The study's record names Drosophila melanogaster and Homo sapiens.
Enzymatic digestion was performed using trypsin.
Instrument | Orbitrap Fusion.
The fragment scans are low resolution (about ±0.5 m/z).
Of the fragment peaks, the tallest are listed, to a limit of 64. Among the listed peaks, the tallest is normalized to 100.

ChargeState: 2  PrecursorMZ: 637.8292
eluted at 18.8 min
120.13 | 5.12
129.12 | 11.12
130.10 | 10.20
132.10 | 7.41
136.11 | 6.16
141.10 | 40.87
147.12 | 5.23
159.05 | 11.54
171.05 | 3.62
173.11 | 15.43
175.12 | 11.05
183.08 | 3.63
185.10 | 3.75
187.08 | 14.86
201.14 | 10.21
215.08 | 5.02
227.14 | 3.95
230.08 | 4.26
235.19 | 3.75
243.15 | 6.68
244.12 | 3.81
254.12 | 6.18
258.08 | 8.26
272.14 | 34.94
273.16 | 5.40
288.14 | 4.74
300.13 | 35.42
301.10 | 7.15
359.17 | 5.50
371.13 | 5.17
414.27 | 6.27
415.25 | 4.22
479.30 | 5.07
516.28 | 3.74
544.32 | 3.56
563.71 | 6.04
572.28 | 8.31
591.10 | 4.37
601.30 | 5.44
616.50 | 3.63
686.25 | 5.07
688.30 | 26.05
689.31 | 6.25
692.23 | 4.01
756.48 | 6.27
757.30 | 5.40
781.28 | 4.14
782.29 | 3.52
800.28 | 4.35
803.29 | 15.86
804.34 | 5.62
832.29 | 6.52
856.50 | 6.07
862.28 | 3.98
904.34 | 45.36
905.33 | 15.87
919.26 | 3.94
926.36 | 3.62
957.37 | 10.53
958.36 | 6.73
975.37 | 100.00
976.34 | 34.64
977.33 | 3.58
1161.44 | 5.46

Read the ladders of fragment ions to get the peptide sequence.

The precursor ion (m/z 637.8292, charge 2+) has a neutral mass of 1273.644 Da.

For the y series, read from the C-terminus and start from water plus a proton (19.018):
y1 175.12: +156.10 = R
y2 288.14: +113.02 = L/I
y3 359.17: +71.03 = A
y5 601.30: +242.13 = perhaps E + L/I, or K/Q + N (order unknown)
y6 688.30: +87.00 = S
y7 803.29: +114.99 = D
y8 904.34: +101.05 = T
y9 975.37: +71.03 = A
y10 1161.44: +186.07 = W
Final y -> MH+: 113.21 = L/I

b fragments, read from the N-terminus, starting with one proton (1.007):
b2 300.13: +299.12 = perhaps L/I + W (order unknown)
b3 371.13: +71.00 = A

Putting the steps together: LWATDS(242.13 Da)ALR. This is not a full sequence. L = Leu or Ile.

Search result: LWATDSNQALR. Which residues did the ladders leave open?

NQ accounts for the 242.13 gap (calc. 242.102).
Total: 1273.641 Da calculated, 1273.644 Da from the precursor.

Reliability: very strong, 99%
Matched peaks: 159.05 (W immonium); 175.12 (y1+); 272.14 (a2+); 288.14 (y2+); 300.13 (b2+); 359.17 (y3+); 371.13 (b3+); 572.28 (y10-H2O++); 601.30 (y5+); 688.30 (y6+); 689.31 (y6+ iso1); 803.29 (y7+); 804.34 (y7+ iso1); 904.34 (y8+); 905.33 (y8+ iso1); 957.37 (y9-H2O+); 975.37 (y9+); 976.34 (y9+ iso1); 1161.44 (y10+)